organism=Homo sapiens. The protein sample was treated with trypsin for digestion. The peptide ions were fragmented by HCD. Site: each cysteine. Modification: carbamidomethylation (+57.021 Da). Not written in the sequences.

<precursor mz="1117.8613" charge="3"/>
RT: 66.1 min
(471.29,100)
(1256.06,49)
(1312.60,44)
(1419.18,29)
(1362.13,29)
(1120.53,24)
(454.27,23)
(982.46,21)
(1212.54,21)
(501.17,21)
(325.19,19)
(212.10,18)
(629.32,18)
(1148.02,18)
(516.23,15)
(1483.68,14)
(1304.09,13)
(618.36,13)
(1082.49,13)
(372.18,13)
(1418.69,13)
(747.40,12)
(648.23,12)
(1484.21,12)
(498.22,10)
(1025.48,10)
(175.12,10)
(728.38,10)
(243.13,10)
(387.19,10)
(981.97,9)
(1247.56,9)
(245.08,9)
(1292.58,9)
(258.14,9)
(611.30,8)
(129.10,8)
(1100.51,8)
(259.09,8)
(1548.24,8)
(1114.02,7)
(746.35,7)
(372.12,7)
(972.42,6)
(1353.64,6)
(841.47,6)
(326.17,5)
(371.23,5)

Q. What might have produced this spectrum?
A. SGLEELVLSEMNSPSRTQTGDSSSISSFSYR [0.99]

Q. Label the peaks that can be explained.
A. y(1) 175.12, y(6) 746.35, y(10) 1120.53, y(12) 1292.58, y(18)^2+ 981.97, y(19)^2+ 1025.48, y(20)^2+ 1082.49, y(21)^2+ 1148.02, y(22)^2+ 1212.54, y(23)^2+ 1256.06, y(24)^2+ 1312.60, y(25)^2+ 1362.13, y(26)^2+ 1418.69, b(3) 258.14, b(4) 387.19, b(5) 516.23, b(6) 629.32, b(7) 728.38, b(8) 841.47, y(23)-NH3^2+ 1247.56, y(24)-NH3^2+ 1304.09, b(5)-H2O 498.22, b(6)-H2O 611.30, int LE 243.13, int EE 259.09, int LEE 372.18, y(18)^2+ isotope 982.46

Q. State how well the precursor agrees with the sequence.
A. m/z (calc) = 1117.8597; error = +1.4 ppm.